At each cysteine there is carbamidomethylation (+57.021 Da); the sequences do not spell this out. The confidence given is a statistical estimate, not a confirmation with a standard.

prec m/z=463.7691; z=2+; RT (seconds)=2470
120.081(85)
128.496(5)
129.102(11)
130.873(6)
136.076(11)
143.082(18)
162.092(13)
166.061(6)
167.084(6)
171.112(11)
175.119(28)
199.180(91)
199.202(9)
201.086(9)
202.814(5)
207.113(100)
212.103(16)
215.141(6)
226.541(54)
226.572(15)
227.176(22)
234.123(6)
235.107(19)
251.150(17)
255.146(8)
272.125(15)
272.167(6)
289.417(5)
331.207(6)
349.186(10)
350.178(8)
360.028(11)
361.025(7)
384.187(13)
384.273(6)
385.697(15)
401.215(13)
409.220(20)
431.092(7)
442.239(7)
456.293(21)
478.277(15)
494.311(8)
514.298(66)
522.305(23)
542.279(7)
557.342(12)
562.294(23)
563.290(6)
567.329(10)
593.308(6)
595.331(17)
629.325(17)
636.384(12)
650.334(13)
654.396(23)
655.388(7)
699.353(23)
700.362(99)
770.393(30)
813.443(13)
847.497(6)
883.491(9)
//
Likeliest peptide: LIADLPER 0.99
Mods: none; Monoisotopic mass: 925.5233 Da; Share of listed intensity explained: 30%; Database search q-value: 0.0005; Observed mass: 925.524 Da
Fragment matches: y1 at 175.119; a2 at 199.180; b2 at 227.176; y3-NH3 at 384.187; y3 at 401.215; y4 at 514.298; y5 at 629.325; y6 at 700.362; y7 at 813.443
Likely co-fragmented peptide: LHSALPNPTALPR/3 at m/z 462.93, with b2 at 251.150; b4 at 409.220; y4 at 456.293; b5 at 522.305; y5 at 557.342; y6 at 654.396

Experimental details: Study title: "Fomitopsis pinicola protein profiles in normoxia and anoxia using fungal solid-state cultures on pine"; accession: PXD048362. Organism(s): Fomitopsis pinicola. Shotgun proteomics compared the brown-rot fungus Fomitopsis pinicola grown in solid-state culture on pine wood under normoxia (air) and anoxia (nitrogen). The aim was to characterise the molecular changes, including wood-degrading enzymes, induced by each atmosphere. Proteolysis was carried out with trypsin. Which instrument? Orbitrap Exploris 480.